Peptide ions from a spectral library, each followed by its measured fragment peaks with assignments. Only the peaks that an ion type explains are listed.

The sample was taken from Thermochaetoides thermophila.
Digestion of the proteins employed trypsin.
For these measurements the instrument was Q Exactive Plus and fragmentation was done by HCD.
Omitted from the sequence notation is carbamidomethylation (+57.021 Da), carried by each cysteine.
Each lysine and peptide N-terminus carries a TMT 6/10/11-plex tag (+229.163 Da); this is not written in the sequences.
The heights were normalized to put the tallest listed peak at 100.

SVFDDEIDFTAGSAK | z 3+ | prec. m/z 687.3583
102.055	6	imm. E
120.081	45	imm. F
229.118	9	int ID
230.170	18	cleaved tag
231.112	8	int FT-18
245.076	5	int DE
249.122	5	int FT
376.275	44	y1
416.270	12	b2
447.312	31	y2
534.344	29	y3
563.338	12	b3
573.355	6	y4-18
591.365	97	y4
644.393	6	y5-18
662.403	51	y5
678.365	22	b4
763.450	24	y6
793.392	43	b5
894.439	8	a6
910.517	4	y7
922.434	100	b6
1007.529	8	y8-18
1035.518	26	b7
1150.545	63	b8
1297.610	5	b9
Conf.: 99%

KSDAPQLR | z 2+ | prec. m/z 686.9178
175.118	16	y1
230.169	11	cleaved tag
496.286	3	y4-17
513.313	8	y4
543.320	12	b6^2
559.432	2	a1
567.324	3	y5-17
584.349	100	y5
587.425	9	b1
599.862	6	b7^2
677.913	11	precursor-18^2
678.406	44	precursor-17^2
699.378	2	y6
786.409	7	y7
789.485	96	b3
860.521	9	b4
1085.635	7	b6
1170.723	3	a7
1198.707	12	b7
Conf.: 99%

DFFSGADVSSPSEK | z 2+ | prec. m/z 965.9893
230.170	49	cleaved tag
345.196	50	b1
376.275	43	y1
464.269	17	a2
492.264	36	b2
505.317	14	y2
611.338	17	a3
639.333	41	b3
689.402	90	y4
698.371	6	a4
726.365	28	b4
776.434	36	y5
783.387	19	b5
826.429	9	a6
854.424	18	b6
863.465	51	y6
956.987	40	precursor-18^2
962.534	54	y7
969.449	100	b7
1068.519	30	b8
1077.560	21	y8
1137.540	6	b9-18
1148.597	11	y9
1155.550	23	b9
1205.618	23	y10
1214.589	9	a10
1224.571	17	b10-18
1242.581	22	b10
1292.651	27	y11
1439.716	12	y12
1555.705	6	b13
Conf.: 99%

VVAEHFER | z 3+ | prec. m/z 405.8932
110.071	100	imm. H
120.080	24	imm. F
158.092	6	y1-17
175.119	47	y1
230.170	36	cleaved tag
249.122	7	int FE-28
257.139	6	int HF-28
277.117	7	int FE
285.134	8	int HF
287.134	6	y2-17
294.647	33	y4^2
301.243	18	a1
304.161	21	y2
329.238	57	b1
383.226	8	b5^2
400.311	8	a2
428.306	68	b2
434.200	6	y3-17
451.229	91	y3
471.348	12	a3
499.343	69	b3
588.288	38	y4
600.391	19	a4
628.386	64	b4
699.319	6	y5-18
717.330	10	y5
788.367	10	y6
887.436	9	y7
Conf.: 99%

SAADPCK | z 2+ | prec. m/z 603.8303
230.169	23	cleaved tag
289.207	4	a1
317.201	6	b1
360.242	3	a2
376.274	8	y1
388.238	6	b2
401.212	4	y5-18^2
459.275	7	b3
536.306	4	y2
574.301	81	b4
594.825	3	precursor-18^2
595.318	3	precursor-17^2
633.357	100	y3
748.383	5	y4
819.423	4	y5
831.385	2	b6
890.458	4	y6
Conf.: 99%

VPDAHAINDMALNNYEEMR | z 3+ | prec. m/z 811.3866
110.071	57	imm. H
175.118	9	y1
209.103	10	int AH
230.170	14	cleaved tag
280.139	7	int AHA
306.158	12	y2
329.238	18	b1
375.210	100	b5^2
410.728	73	b6^2
435.202	6	y3
467.270	10	b7^2
524.291	10	b8^2
541.317	50	b3
573.294	7	b9-17^2
581.805	67	b9^2
612.354	97	b4
647.325	12	b10^2
682.844	16	b11^2
727.307	8	y5
749.414	14	b5
820.450	10	b6
841.349	13	y6
938.363	6	y7-17
955.392	35	y7
1068.475	29	y8
1139.513	34	y9
1270.554	23	y10
1385.580	15	y11
1499.623	23	y12
1612.702	6	y13
Conf.: 99%